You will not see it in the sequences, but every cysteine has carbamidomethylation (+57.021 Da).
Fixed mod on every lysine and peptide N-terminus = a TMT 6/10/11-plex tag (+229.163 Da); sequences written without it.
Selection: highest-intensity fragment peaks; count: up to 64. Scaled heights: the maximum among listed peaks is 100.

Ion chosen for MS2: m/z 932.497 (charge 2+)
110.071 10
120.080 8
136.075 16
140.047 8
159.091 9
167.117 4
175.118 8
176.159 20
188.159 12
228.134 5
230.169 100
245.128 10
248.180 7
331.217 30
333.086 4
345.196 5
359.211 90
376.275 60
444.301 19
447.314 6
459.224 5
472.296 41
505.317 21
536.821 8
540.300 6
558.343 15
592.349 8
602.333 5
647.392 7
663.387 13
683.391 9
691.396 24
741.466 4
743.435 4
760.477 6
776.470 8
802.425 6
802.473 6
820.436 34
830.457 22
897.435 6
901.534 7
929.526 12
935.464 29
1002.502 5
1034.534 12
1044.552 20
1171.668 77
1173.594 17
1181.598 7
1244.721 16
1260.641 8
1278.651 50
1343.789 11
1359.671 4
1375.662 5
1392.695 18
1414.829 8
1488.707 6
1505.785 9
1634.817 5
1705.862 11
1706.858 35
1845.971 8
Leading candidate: EINPFVDEWEK, probability 99%
Modifications: only the fixed ones
Formula: C81[13C]8H132N16[15N]2O25
Intensity explained: 67%
Cleavages seen: 10 of 10
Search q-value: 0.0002
Source protein: Acyl-CoA dehydrogenase 6 (NEMVEDRAFT_v1g247336, A7STN4)
Residues: 65-75
Measured neutral mass: 1862.979 Da
Residues whose order the peaks leave open: none
Fragment ions: imm(F) 120.080; imm(W) 159.091; internal-IN 228.134; whole tag 230.169; internal-PF 245.128; a1 331.217; b1 359.211; y1 376.275; a2 444.301; internal-PFVD 459.224; b2 472.296; y2 505.317; a3 558.343; b4 683.391; y3 691.396; y4-H2O 802.425; y4 820.436; b5 830.457; a6 901.534; b6 929.526; y5 935.464; y6 1034.534; b7 1044.552; b8 1173.594; y7 1181.598; y8-H2O 1260.641; y8 1278.651; b9 1359.671; y9-NH3 1375.662; y9 1392.695; b10 1488.707; y10 1505.785

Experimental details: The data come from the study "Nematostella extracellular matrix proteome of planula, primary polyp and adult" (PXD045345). The sample derives from Nematostella vectensis. Sample conditions: material: decellularized mesoglea (extracellular matrix). Enzyme used for proteolysis: trypsin. Instrument = Q Exactive.